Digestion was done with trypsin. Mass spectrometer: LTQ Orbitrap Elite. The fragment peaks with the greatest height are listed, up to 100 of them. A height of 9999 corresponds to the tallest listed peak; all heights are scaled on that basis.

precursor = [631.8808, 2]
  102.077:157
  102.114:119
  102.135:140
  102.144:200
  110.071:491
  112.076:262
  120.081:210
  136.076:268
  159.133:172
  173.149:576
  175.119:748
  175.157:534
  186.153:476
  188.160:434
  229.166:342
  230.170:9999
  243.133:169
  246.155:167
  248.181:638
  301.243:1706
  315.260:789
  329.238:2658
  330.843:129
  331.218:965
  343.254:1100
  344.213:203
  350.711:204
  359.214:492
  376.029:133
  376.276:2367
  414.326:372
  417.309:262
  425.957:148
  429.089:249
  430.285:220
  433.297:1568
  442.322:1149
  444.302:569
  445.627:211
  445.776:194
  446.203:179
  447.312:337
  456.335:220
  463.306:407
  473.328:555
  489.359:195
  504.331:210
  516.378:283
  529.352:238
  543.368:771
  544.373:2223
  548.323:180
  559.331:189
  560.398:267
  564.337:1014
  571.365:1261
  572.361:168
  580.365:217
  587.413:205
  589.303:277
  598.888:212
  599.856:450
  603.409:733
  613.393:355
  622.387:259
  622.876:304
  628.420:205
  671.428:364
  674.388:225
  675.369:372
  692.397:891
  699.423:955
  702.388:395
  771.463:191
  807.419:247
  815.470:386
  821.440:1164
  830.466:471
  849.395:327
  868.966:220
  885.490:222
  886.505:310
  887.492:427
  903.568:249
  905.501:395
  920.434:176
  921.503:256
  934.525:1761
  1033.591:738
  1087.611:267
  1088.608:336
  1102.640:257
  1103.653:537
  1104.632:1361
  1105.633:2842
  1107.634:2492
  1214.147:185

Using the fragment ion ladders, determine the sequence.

Taking the precursor at m/z 631.8808 with its charge of 2+, we get a neutral mass of 1261.747 Da.

y fragments, read from the C-terminus, starting with one water and one proton (19.018):
y1 376.276: +357.258 = K(+229.16)
y2 433.297: +57.021 = G
y3 564.337: +131.040 = M
y4 692.397: +128.060 = Q
y5 821.440: +129.043 = E
y6 934.525: +113.085 = L/I
Intact peptide (MH+) less the final y ion: 328.23 = V with the terminal +229.16

b ions in order from the N-terminus, measured from a proton (1.007):
b1 329.238: +328.231 = V with the terminal +229.16
b2 442.322: +113.084 = L/I
b3 571.365: +129.043 = E
b4 699.423: +128.058 = Q
b5 830.466: +131.043 = M
b6 887.492: +57.026 = G
Remaining mass between the last b ion and MH+ - H2O: 357.25 = K(+229.16)

The matching sequence is [TMT6plex]-VIEQMGK[TMT6plex], which has a calculated mass of 1261.747 Da. The ladders do not distinguish L from I.

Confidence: secure
Marked peaks:
| m/z | ion |
|---|---|
| 376.276 | y1 |
| 433.297 | y2 |
| 564.337 | y3 |
| 692.397 | y4 |
| 821.440 | y5 |
| 934.525 | y6 |
| 329.238 | b1 |
| 442.322 | b2 |
| 571.365 | b3 |
| 699.423 | b4 |
| 830.466 | b5 |
| 887.492 | b6 |
| 674.388 | y4-H2O |
| 675.369 | y4-NH3 |
| 301.243 | a1 |
| 414.326 | a2 |
| 543.368 | a3 |
| 671.428 | a4 |
| 622.876 | prec-H2O^2+ |
| 230.170 | tag ion |